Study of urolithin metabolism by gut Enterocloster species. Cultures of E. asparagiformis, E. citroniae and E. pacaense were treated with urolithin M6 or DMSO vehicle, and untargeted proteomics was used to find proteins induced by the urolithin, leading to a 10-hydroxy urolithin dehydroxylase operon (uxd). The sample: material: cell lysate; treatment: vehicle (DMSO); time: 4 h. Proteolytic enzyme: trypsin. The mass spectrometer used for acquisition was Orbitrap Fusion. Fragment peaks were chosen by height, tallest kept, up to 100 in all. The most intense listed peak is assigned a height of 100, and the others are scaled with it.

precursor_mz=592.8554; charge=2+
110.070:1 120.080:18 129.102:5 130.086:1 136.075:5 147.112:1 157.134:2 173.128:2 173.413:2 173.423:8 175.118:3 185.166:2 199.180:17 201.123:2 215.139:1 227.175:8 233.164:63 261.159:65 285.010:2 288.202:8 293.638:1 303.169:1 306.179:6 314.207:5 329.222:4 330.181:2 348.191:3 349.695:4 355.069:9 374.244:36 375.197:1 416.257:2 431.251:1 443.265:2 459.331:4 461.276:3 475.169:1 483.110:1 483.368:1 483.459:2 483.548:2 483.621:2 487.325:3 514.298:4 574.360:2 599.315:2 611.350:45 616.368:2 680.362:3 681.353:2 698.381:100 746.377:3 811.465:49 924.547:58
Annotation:
| m/z | ion |
|---|---|
| 120.080 | imm F |
| 173.128 | int. IS-CO |
| 175.118 | y1+ |
| 199.180 | int. IL-CO |
| 201.123 | int. IS |
| 227.175 | int. IL |
| 233.164 | a2+ |
| 261.159 | b2+ |
| 288.202 | y2+ |
| 306.179 | y5++ |
| 314.207 | int. LIS |
| 349.695 | y6++ |
| 374.244 | b3+ |
| 459.331 | a4+ |
| 487.325 | b4+ |
| 514.298 | y4+ |
| 574.360 | b5+ |
| 611.350 | y5+ |
| 681.353 | y6-NH3+ |
| 698.381 | y6+ |
| 811.465 | y7+ |
| 924.547 | y8+ |
Likeliest peptide: FILISPPELR
Probability correct: 0.99
Other possibilities: none close
Error: -0.2 ppm | Explained intensity: 86% | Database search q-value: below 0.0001 | Measured neutral mass: 1183.696 Da